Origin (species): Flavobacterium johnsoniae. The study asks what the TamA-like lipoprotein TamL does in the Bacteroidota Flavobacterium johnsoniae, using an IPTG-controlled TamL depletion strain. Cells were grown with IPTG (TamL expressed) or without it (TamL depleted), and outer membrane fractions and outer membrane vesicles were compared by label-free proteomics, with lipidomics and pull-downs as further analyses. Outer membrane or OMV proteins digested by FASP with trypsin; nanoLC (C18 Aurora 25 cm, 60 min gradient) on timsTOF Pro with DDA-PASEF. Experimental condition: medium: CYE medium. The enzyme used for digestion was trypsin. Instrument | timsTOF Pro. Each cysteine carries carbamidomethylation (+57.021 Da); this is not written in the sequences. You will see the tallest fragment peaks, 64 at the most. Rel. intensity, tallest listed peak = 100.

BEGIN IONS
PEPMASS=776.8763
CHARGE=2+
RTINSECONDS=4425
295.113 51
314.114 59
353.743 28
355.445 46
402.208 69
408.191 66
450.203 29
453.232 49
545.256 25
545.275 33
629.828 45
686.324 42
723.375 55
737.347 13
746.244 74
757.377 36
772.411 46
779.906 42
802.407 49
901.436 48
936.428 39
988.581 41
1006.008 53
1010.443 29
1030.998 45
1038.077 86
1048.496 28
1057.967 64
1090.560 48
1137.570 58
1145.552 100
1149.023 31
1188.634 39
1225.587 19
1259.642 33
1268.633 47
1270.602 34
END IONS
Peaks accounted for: 545.275 y5+, 901.436 y8+ +ENL, 1048.496 y9+ +F, 1145.552 y10+ +P, 629.828 y11++ +I, 295.113 b2+ +MY, 408.191 b3+ +I
Best candidate: MYIPFENLPGESR (0.90)
Modified residues: none; Formula: C70H105N17O21S; Precursor mass error: -0.7 ppm; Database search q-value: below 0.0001; Order taken from the database: M1-Y2, E6-L8, P9-R13